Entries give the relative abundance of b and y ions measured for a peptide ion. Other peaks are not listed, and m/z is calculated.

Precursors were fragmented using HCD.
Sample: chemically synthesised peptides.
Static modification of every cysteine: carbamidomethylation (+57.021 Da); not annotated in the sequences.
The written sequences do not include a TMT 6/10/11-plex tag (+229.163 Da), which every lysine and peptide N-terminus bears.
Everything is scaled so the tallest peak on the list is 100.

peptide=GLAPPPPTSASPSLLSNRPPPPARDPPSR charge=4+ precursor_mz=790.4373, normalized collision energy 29
-----
(175.119 11) = y1
(287.192 3) = b1
(400.276 15) = b2
(456.257 89) = y4
(471.313 100) = b3
(568.366 14) = b4
(593.820 2) = y11(2+)
(652.025 6) = y18(3+)
(681.036 2) = y19(3+)
(772.408 2) = y14(2+)
(799.759 3) = y23(3+)
(832.110 12) = y24(3+)
(864.461 9) = y25(3+)
(885.492 2) = y16(2+)
(896.812 15) = y26(3+)
(901.831 47) = b25(3+)
(920.491 2) = y27(3+)
(977.534 11) = y18(2+)
(987.055 2) = b18(2+)
(995.543 2) = b28(3+)
(1021.051 8) = y19(2+)
(1056.569 3) = y20(2+)
(1100.085 5) = y21(2+)
(1150.609 5) = y22(2+)
(1186.633 2) = y11
(1199.135 18) = y23(2+)
(1205.673 2) = b11
(1247.662 12) = y24(2+)
(1296.188 3) = y25(2+)
-----

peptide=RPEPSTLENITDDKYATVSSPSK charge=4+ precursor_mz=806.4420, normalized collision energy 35
-----
(280.684 29) = y3(2+)
(306.687 21) = b3(2+)
(324.200 4) = y4(2+)
(355.213 4) = b4(2+)
(376.276 44) = y1
(386.271 16) = b1
(398.729 9) = b5(2+)
(449.253 25) = b6(2+)
(463.308 34) = y2
(505.795 21) = b7(2+)
(560.361 100) = y3
(570.317 58) = b8(2+)
(612.367 17) = b3
(627.338 85) = b9(2+)
(647.393 40) = y4
(683.880 30) = b10(2+)
(685.709 8) = b14(3+)
(734.425 67) = y5
(740.063 7) = b15(3+)
(763.453 28) = y10(2+)
(763.742 17) = b16(3+)
(791.917 10) = b12(2+)
(796.451 5) = b5
(797.425 15) = b17(3+)
(820.967 12) = y11(2+)
(833.493 17) = y6
(849.431 16) = b13(2+)
(878.480 14) = y12(2+)
(897.499 11) = b6
(929.004 27) = y13(2+)
(934.541 21) = y7
(985.546 6) = y14(2+)
(1005.578 17) = y8
(1010.583 12) = b7
(1042.567 13) = y15(2+)
(1107.089 5) = y16(2+)
(1109.591 11) = b15(2+)
(1139.626 18) = b8
(1145.110 8) = b16(2+)
(1168.641 7) = y9
(1195.634 7) = b17(2+)
(1253.669 26) = b9
(1582.827 8) = b12
(1697.854 9) = b13
-----

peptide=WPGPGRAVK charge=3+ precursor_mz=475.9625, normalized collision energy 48
-----
(351.745 1) = y4(2+)
(376.276 88) = y1
(380.256 1) = y5(2+)
(416.250 100) = b1
(428.782 5) = y6(2+)
(440.753 7) = b6(2+)
(457.293 5) = y7(2+)
(475.344 35) = y2
(476.272 9) = b7(2+)
(505.819 35) = y8(2+)
(513.302 5) = b2
(546.381 38) = y3
(570.324 40) = b3
(724.398 3) = b5
(1010.631 7) = y8
-----

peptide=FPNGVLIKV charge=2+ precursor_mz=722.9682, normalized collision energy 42
-----
(377.239 100) = b1
(474.291 4) = b2
(475.344 52) = y2
(588.334 6) = b3
(588.428 31) = y3
(645.356 17) = b4
(664.429 4) = b8(2+)
(701.512 34) = y4
(744.424 24) = b5
(800.581 5) = y5
(970.592 13) = b7
(971.645 8) = y7
(1068.698 44) = y8
-----